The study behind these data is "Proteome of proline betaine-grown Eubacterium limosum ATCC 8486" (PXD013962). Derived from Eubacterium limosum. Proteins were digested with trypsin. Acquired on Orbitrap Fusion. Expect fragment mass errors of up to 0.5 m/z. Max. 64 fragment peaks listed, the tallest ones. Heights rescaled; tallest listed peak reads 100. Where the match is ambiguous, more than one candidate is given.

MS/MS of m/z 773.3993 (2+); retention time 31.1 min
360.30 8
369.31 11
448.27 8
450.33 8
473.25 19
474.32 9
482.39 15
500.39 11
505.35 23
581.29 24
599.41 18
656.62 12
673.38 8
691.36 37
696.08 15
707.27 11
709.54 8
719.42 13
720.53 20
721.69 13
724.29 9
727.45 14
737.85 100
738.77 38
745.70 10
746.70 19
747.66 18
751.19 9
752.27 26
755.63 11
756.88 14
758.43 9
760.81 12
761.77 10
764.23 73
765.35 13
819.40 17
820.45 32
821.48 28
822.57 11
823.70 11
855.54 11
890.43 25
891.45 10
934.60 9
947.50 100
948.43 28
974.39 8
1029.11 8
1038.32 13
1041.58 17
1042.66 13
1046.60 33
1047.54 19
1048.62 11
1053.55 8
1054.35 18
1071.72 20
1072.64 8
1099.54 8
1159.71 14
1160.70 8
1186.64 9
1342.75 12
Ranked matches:
1. SISVLVGAQWGDEGK 0.99
Error: +0.4 ppm
Explained intensity: 44%
Cleavages seen: 9 of 14
Protein match: Adenylosuccinate synthetase (purA, A0AAC9QTB4)
Position in protein: 2-16
Species: Eubacterium limosum
Identified fragments: 947.50 = y9, 764.23 = prec-18^2+, 691.36 = y6, 1046.60 = y10, 948.43 = y9 isotope, 890.43 = y8, 505.35 = y5, 1047.54 = y10 isotope, 599.41 = b6, 819.40 = y7, 1041.58 = b10, 482.39 = b5-18, 727.45 = b8, 1159.71 = y11, 1042.66 = b10 isotope, 1342.75 = b13, 500.39 = b5, 855.54 = b9, 369.31 = b4-18, 891.45 = y8 isotope, 448.27 = y4, 709.54 = b8-18, 1160.70 = y11 isotope